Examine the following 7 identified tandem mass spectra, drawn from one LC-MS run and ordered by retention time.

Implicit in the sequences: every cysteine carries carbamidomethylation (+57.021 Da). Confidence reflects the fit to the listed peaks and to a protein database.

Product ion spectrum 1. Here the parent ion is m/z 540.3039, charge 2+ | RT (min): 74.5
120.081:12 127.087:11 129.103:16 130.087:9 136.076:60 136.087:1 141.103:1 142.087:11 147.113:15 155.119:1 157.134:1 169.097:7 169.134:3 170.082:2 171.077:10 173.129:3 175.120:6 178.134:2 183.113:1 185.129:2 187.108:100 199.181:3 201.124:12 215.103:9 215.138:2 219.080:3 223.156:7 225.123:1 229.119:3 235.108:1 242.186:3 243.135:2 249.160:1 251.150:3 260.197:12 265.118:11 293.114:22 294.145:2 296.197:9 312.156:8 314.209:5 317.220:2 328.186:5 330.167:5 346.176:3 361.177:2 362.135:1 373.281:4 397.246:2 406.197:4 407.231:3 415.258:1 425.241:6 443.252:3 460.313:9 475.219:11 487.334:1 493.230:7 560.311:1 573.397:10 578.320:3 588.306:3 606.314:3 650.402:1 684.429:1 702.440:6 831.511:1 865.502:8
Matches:
1) DVYELSLIK (0.99)
Modified residues: none | Bonds covered: 7 of 8 | Source protein: gamma-glutamyl-gamma-aminobutyrate hydrolase (TDE_0444, Q73QJ9)
Fragment assignments:
  129.103 y1-H2O
  130.087 y1-NH3
  136.076 imm Y
  147.113 y1
  173.129 int LS-CO
  183.113 int LS-H2O
  187.108 a2
  201.124 int LS
  215.103 b2
  215.138 int EL-CO
  225.123 int EL-H2O
  242.186 y2-H2O
  243.135 int EL
  260.197 y2
  265.118 int YE-CO
  293.114 int YE
  296.197 int LSL-H2O
  312.156 int ELS-H2O
  314.209 int LSL
  330.167 int ELS
  373.281 y3
  406.197 int YEL
  443.252 int ELSL
  460.313 y4
  493.230 int YELS
  573.397 y5
  684.429 y6-H2O
  702.440 y6
  865.502 y7

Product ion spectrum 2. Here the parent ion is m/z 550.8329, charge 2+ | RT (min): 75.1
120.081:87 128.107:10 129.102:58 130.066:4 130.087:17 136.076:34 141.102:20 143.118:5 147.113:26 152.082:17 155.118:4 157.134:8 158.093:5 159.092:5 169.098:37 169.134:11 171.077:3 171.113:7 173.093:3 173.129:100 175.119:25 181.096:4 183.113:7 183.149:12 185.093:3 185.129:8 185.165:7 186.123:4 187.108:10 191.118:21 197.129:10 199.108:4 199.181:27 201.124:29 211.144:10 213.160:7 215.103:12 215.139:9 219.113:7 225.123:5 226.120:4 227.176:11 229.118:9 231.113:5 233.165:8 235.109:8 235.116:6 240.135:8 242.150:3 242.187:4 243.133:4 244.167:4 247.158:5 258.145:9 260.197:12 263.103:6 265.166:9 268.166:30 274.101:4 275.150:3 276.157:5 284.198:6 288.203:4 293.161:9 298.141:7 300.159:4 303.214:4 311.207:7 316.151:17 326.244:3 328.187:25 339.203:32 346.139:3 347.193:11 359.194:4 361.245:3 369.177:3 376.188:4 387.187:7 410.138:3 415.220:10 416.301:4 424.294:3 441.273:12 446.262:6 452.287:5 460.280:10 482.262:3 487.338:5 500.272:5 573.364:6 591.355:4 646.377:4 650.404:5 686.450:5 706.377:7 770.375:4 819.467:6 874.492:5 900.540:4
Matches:
1) SIDVILLAEK (0.99)
Modified residues: none | Bonds covered: 8 of 9 | Source protein: Transglycosylase, SLT family (TDE_2149, Q73KR8)
Fragment assignments:
  129.102 y1-H2O
  130.087 y1-NH3
  147.113 y1
  173.129 a2
  183.113 b2-H2O
  201.124 b2
  258.145 y2-H2O
  276.157 y2
  298.141 b3-H2O
  316.151 b3
  326.244 int VIL
  328.187 int IDV
  347.193 y3
  415.220 b4
  441.273 int IDVI
  460.280 y4
  573.364 y5
  686.450 y6
  900.540 y8

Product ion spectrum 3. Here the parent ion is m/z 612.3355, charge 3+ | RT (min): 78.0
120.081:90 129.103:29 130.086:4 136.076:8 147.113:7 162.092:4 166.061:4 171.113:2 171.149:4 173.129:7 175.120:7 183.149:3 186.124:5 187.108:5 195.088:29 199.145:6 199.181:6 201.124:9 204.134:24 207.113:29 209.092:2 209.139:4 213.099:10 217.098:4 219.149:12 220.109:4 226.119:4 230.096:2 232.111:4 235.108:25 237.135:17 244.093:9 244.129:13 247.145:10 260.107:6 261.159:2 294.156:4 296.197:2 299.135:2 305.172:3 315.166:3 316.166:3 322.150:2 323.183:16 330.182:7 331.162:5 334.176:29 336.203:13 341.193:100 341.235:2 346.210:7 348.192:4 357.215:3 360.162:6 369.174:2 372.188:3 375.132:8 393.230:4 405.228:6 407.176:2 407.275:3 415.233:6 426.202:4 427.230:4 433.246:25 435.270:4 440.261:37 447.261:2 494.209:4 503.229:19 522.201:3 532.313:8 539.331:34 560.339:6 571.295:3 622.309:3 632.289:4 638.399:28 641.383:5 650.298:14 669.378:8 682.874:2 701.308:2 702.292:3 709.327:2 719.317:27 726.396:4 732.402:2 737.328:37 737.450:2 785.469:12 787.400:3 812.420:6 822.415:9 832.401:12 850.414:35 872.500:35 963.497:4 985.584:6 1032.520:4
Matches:
1) KDAGMFSLISFVVVHGK (0.99)
Modified residues: none | Bonds covered: 15 of 16 | Source protein: Outer membrane hemin-binding protein A (TDE_2056, Q73L10)
Fragment assignments:
  120.081 imm F
  129.103 y1-H2O
  130.086 y1-NH3
  147.113 y1
  171.149 int VV-CO
  173.129 int SL-CO
  186.124 y2-H2O
  187.108 y2-NH3
  195.088 int HG
  199.145 int VV
  201.124 int SL
  204.134 y2
  207.113 int FS-CO
  209.139 int VH-CO
  217.098 int FS-H2O
  219.149 int FV-CO
  226.119 b2-H2O
  235.108 int FS
  237.135 int VH
  244.093 int DAG
  244.129 b2
  247.145 int FV
  260.107 int AGM
  294.156 int VHG
  315.166 b3
  316.166 int SFV-H2O
  323.183 y3-H2O
  330.182 int FSL-H2O
  334.176 int SFV
  336.203 int VVH
  341.193 y3
  346.210 int FVV
  348.192 int FSL
  360.162 b7-H2O++
  372.188 b4
  375.132 int DAGM
  407.176 int AGMF
  433.246 int SFVV
  435.270 int VVVH
  440.261 y4
  447.261 int ISFV
  503.229 b5
  539.331 y5
  632.289 b6-H2O
  638.399 y6
  650.298 b6
  719.317 b7-H2O
  732.402 y13++
  737.328 b7
  785.469 y7
  822.415 a8
  832.401 b8-H2O
  850.414 b8
  872.500 y8
  963.497 b9
  985.584 y9
  1032.520 b10-H2O

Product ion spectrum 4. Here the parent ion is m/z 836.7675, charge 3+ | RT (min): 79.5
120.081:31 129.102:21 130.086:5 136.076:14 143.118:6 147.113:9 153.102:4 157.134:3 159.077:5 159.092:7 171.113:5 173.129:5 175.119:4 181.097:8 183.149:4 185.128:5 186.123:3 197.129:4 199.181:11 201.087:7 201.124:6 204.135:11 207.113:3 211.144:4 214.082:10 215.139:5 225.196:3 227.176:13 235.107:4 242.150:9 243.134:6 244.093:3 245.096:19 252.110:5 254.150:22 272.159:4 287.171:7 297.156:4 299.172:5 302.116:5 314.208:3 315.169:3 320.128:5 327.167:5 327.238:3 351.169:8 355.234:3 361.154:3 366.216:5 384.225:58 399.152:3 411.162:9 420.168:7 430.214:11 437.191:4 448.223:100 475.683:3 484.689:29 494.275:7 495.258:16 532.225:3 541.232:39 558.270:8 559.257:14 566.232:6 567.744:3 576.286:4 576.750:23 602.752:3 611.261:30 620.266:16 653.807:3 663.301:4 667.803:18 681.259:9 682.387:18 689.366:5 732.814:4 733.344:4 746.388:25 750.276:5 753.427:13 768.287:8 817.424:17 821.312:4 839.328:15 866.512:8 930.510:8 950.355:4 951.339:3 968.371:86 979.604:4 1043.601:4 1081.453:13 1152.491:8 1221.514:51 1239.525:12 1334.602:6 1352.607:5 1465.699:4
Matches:
1) HNNAEDSAEIASILLLAGIQPM(ox)GK (0.99)
Modified residues: oxidation on M22 | Bonds covered: 21 of 23 | Source protein: Ankyrin repeat protein (TDE_2693, Q73J83)
Fragment assignments:
  129.102 y1-H2O
  130.086 y1-NH3
  143.118 int GI-CO
  147.113 y1
  157.134 int IA-CO
  159.077 int SA
  171.113 int GI
  173.129 int SI-CO
  185.128 int IA
  186.123 y2-H2O
  199.181 int IL-CO
  201.087 int AE
  201.124 int SI
  204.135 y2
  215.139 int EI-CO
  227.176 int IL
  242.150 int IQ
  243.134 int EI
  245.096 int PM(ox)
  252.110 b2
  254.150 int IAS-H2O
  272.159 int IAS
  287.171 y3-CH4SO
  299.172 int GIQ
  302.116 int PM(ox)G
  314.208 int SIL
  351.169 y3
  355.234 int LLAG
  384.225 y4-CH4SO
  411.162 b8-H2O++
  420.168 b8++
  430.214 y4-H2O
  437.191 b4
  448.223 y4
  475.683 b9-H2O++
  484.689 b9++
  532.225 b10-H2O++
  541.232 b10++
  559.257 y5-NH3
  566.232 b5
  567.744 b11-H2O++
  576.286 y5
  576.750 b11++
  611.261 b12-H2O++
  620.266 b12++
  667.803 b13-H2O++
  681.259 b6
  682.387 y7-CH4SO
  689.366 y6
  733.344 b14++
  746.388 y7
  750.276 b7-H2O
  753.427 y8-CH4SO
  768.287 b7
  817.424 y8
  821.312 b8-H2O
  839.328 b8
  866.512 y9-CH4SO
  930.510 y9
  950.355 b9-H2O
  951.339 b9-NH3
  968.371 b9
  1043.601 y10
  1081.453 b10
  1152.491 b11
  1221.514 b12-H2O
  1239.525 b12
  1334.602 b13-H2O
  1352.607 b13
  1465.699 b14

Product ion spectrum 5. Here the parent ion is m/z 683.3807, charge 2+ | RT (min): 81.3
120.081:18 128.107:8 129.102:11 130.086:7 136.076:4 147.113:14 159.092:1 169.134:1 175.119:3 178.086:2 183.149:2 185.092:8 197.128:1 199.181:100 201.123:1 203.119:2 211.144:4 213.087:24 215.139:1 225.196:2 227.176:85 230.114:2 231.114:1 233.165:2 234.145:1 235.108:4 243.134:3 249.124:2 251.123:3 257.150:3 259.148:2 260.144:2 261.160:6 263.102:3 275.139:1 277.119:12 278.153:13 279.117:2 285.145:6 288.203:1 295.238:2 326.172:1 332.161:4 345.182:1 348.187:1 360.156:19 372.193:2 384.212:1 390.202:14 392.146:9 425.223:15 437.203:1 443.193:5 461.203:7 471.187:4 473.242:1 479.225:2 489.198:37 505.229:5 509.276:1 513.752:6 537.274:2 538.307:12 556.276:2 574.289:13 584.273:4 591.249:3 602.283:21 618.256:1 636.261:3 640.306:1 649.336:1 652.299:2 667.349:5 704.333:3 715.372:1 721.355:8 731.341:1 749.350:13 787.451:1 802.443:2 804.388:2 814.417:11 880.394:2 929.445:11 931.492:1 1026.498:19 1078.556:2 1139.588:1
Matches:
1) LLIPDFELFMK (0.99)
Modified residues: none | Bonds covered: 9 of 10 | Source protein: LysM domain protein (TDE_0018, Q73RR7)
Fragment assignments:
  120.081 imm F
  129.102 y1-H2O
  130.086 y1-NH3
  147.113 y1
  183.149 int IP-CO
  185.092 int PD-CO
  199.181 a2
  211.144 int IP
  213.087 int PD
  215.139 int EL-CO
  227.176 b2
  233.165 int LF-CO
  235.108 int DF-CO
  243.134 int EL
  249.124 int FE-CO
  251.123 int FM-CO
  260.144 y2-H2O
  261.160 int LF
  263.102 int DF
  277.119 int FE
  278.153 y2
  279.117 int FM
  326.172 int IPD
  360.156 int PDF
  372.193 int FEL-H2O
  390.202 int FEL
  392.146 int DFE
  425.223 y3
  473.242 int IPDF
  489.198 int PDFE
  505.229 int DFEL
  513.752 y8++
  537.274 int FELF
  538.307 y4
  602.283 int PDFEL
  649.336 y5-H2O
  667.349 y5
  749.350 int PDFELF
  814.417 y6
  929.445 y7
  1026.498 y8
  1139.588 y9

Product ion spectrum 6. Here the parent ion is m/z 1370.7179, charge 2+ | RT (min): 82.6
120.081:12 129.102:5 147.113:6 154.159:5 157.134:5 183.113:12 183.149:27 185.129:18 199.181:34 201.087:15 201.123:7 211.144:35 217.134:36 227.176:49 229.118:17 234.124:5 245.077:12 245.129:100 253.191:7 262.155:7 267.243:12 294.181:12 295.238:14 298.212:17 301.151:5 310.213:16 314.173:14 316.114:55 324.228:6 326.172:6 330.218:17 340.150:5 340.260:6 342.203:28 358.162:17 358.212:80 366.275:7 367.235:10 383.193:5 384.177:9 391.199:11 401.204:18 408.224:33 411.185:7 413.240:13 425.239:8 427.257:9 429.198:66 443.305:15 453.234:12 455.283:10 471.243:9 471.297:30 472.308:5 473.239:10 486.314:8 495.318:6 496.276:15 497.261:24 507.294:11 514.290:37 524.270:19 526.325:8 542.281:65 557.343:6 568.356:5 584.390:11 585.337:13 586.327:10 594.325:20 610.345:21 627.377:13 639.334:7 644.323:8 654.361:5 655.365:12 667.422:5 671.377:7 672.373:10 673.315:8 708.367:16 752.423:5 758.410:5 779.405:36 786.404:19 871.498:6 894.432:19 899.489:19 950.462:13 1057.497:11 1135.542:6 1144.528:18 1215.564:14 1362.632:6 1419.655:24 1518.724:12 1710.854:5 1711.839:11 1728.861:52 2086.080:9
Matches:
1) ILAEDLPFIPIVGFASYDANSVNFK (0.99)
Modified residues: none | Bonds covered: 22 of 24 | Source protein: Oligopeptide/dipeptide ABC transporter, periplasmic peptide-binding protein (TDE_0398, Q73QP5)
Fragment assignments:
  120.081 imm F
  129.102 y1-H2O
  147.113 y1
  199.181 a2
  227.176 b2
  294.181 y2
  298.212 b3
  301.151 int NSV
  310.213 int PIV
  314.173 int LAE
  316.114 int AED
  324.228 int IPI
  326.172 int DLP
  340.150 int EDL-H2O
  358.162 int EDL
  358.212 int LPF
  367.235 int PIVG
  391.199 y3-NH3
  408.224 y3
  427.257 b4
  429.198 int LAED
  471.297 int LPFI
  473.239 int DLPF
  507.294 y4
  514.290 a5
  524.270 b5-H2O
  542.281 b5
  585.337 int PIVGFA
  594.325 y5
  655.365 b6
  667.422 int PFIPIV
  708.367 y6
  752.423 b7
  779.405 y7
  871.498 a8
  894.432 y8
  899.489 b8
  1057.497 y9
  1144.528 y10
  1215.564 y11
  1362.632 y12
  1419.655 y13
  1518.724 y14
  1710.854 y16-H2O
  1711.839 y16-NH3
  1728.861 y16
  2086.080 y19

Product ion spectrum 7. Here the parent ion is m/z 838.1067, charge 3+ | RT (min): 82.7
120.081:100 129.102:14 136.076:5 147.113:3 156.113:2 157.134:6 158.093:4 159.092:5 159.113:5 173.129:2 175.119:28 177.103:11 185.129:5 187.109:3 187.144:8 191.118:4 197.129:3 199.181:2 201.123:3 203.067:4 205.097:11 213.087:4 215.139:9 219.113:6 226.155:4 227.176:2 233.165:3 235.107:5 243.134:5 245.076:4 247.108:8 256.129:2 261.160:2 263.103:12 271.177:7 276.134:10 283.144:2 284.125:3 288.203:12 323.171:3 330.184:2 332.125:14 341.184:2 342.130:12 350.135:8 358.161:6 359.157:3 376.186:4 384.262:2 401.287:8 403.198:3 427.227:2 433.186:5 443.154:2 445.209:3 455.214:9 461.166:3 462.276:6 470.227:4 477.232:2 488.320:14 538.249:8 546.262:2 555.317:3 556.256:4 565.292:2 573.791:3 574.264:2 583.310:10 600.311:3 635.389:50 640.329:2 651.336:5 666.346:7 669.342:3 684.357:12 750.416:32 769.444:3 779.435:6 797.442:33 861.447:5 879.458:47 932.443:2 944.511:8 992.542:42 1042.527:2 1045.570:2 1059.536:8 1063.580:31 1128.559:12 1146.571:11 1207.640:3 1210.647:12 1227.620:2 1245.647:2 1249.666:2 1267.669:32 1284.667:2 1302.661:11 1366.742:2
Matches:
1) KPDEITIFDSVGFALEDFSILR (0.99)
Modified residues: none | Bonds covered: 20 of 21 | Source protein: Ornithine cyclodeaminase (arcB, Q73J22)
Fragment assignments:
  120.081 imm F
  157.134 int AL-CO
  158.093 y1-NH3
  159.113 int SV-CO
  173.129 int SI-CO
  175.119 y1
  177.103 int GF-CO
  185.129 int AL
  187.109 int SV
  187.144 int IT-CO
  191.118 int FA-CO
  197.129 int IT-H2O
  199.181 int IL-CO
  201.123 int SI
  203.067 int DS
  205.097 int GF
  213.087 int PD
  215.139 int IT
  219.113 int FA
  226.155 b2
  227.176 int IL
  233.165 int IF-CO
  235.107 int FS
  243.134 int EI
  245.076 int DE
  261.160 int IF
  263.103 int FD
  271.177 y2-NH3
  276.134 int GFA
  288.203 y2
  323.171 b3-H2O
  332.125 int FDS-H2O
  341.184 b3
  342.130 int PDE
  350.135 int FDS
  358.161 int DEI
  359.157 int DSVG
  376.186 int IFD
  384.262 y3-NH3
  401.287 y3
  455.214 int PDEI
  470.227 b4
  477.232 int TIFD
  488.320 y4
  555.317 a5
  573.791 b10++
  583.310 b5
  635.389 y5
  666.346 b6-H2O
  684.357 b6
  750.416 y6
  769.444 a7
  779.435 b7-H2O
  797.442 b7
  861.447 y7-H2O
  879.458 y7
  944.511 b8
  992.542 y8
  1045.570 y9-H2O
  1059.536 b9
  1063.580 y9
  1128.559 b10-H2O
  1146.571 b10
  1210.647 y10
  1227.620 b11-H2O
  1245.647 b11
  1249.666 y11-H2O
  1267.669 y11
  1302.661 b12
  1366.742 y12

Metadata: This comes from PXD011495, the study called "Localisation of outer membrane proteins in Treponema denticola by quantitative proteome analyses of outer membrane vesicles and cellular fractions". The sample material stems from Treponema denticola ATCC 35405. The sample was digested using trypsin. Fragmentation: HCD; instrument: Q Exactive.